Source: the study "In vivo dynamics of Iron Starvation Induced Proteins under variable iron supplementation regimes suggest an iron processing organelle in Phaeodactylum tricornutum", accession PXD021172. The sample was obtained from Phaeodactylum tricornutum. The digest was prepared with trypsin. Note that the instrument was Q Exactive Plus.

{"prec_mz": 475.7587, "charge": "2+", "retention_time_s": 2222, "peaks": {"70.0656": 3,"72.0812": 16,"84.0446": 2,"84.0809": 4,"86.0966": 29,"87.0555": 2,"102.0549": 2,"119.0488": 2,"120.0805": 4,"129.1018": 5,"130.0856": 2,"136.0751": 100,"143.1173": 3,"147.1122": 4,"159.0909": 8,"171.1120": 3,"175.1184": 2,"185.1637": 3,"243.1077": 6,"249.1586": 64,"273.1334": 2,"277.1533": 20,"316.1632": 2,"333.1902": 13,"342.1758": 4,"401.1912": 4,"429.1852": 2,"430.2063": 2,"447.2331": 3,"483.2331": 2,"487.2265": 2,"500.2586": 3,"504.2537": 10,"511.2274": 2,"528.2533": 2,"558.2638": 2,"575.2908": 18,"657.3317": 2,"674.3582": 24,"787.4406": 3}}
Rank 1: YLVAGNWK
Conf.: confident, 99%
Modifications: none
Formula: C46H67N11O11
Theoretical neutral mass: 949.5022 Da
Explained intensity: 92%
Bond coverage: 7 of 7
Species: Phaeodactylum tricornutum
Observed mass: 949.503 Da
Identified fragments: 136.0751 is imm. Y | 249.1586 is a2 | 86.0966 is imm. L/I | 674.3582 is y6 | 277.1533 is b2 | 575.2908 is y5 | 72.0812 is imm. V | 333.1902 is y2 | 504.2537 is y4 | 159.0909 is imm. W | 243.1077 is int. AGN | 129.1018 is y1-H2O | 147.1122 is y1 | 342.1758 is int. VAGN | 84.0809 is imm. K-NH3 | 787.4406 is y7 | 171.1120 is int. VA | 143.1173 is int. VA-CO | 447.2331 is y3 | 429.1852 is int. AGNW | 487.2265 is y4-NH3 | 316.1632 is y2-NH3 | 87.0555 is imm. N | 657.3317 is y6-NH3 | 130.0856 is y1-NH3 | 430.2063 is y3-NH3 | 558.2638 is y5-NH3